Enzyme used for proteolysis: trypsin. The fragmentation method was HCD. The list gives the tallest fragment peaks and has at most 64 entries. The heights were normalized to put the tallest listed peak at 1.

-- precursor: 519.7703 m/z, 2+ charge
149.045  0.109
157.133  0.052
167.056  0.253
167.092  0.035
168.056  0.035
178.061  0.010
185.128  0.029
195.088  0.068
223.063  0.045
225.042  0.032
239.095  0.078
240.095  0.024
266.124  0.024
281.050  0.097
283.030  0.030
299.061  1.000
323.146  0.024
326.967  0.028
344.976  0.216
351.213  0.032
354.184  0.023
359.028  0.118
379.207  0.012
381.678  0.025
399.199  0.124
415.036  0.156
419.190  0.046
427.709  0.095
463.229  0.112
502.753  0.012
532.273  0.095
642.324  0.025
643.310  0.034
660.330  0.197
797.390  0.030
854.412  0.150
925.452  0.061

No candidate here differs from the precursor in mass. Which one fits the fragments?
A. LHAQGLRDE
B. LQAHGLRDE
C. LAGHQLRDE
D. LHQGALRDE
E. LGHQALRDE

Answer: C
For the b and y ions, the match counts are 4 for A, 6 for B, 11 for C, 6 for D and 4 for E.

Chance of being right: 99%
Peaks accounted for:
419.19 y3
532.27 y4
660.33 y5
797.39 y6
399.20 y6++
854.41 y7
427.71 y7++
925.45 y8
463.23 y8++
185.13 b2
379.21 b4
642.32 y5-H2O
643.31 y5-NH3
157.13 a2
351.21 a4
266.12 int(AGH)
323.15 int(GHQ)